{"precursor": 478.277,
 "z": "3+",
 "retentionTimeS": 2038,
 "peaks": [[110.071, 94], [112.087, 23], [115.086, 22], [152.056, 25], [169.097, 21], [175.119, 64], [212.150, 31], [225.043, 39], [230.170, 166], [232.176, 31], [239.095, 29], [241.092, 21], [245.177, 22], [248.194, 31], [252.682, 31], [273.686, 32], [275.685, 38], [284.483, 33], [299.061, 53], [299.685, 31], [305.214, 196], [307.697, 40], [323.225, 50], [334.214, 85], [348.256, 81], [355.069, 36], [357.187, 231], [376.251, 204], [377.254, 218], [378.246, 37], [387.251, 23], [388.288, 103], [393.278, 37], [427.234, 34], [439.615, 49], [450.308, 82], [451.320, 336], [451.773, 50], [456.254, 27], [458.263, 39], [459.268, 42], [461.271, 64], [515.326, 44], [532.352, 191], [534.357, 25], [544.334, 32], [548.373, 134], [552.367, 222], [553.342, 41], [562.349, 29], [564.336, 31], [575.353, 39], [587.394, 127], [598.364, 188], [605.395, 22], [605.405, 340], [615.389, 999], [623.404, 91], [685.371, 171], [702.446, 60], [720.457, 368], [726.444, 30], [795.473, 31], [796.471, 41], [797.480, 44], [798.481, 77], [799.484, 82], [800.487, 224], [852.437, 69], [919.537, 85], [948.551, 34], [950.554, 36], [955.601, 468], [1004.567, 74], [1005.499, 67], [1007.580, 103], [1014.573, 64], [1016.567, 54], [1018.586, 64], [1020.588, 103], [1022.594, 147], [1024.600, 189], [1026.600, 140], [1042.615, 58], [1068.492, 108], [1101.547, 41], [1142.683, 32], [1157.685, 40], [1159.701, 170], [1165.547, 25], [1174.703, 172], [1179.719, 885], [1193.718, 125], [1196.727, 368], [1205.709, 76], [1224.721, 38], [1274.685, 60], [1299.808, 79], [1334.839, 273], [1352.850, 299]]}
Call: [TMTpro]-ART[Phospho]PATK[TMTpro]
Certainty: very strong, 99%
PTMs: a TMTpro tag on the N-terminus, phosphorylation on T3 and a TMTpro tag on K7; Formula: C47[13C]14H108N13[15N]4O19P; Calculated mass: 1431.8096 Da; Neutral mass: 1431.809 Da; Order not shown by the fragments: none
Annotation: 615.389 is b3-H3PO4, 720.457 is y4, 451.320 is y1, 357.187 is b3++, 552.367 is y2, 376.251 is b1, 305.214 is intact tag, 532.352 is b2, 685.371 is a3, 623.404 is y3, 348.256 is a1, 702.446 is y4-H2O, 515.326 is b2-NH3, 534.357 is y2-H2O, 112.087 is Imm-R-NH3, 605.395 is y3-H2O

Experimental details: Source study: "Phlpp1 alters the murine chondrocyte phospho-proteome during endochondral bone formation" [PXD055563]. Derived from Mus musculus. Sample conditions: material: chondrocytes; extract: phosphopeptide enriched (Fe-NTA); fraction: 03. The protease used was trypsin. Instrument for these spectra: Orbitrap Fusion Lumos.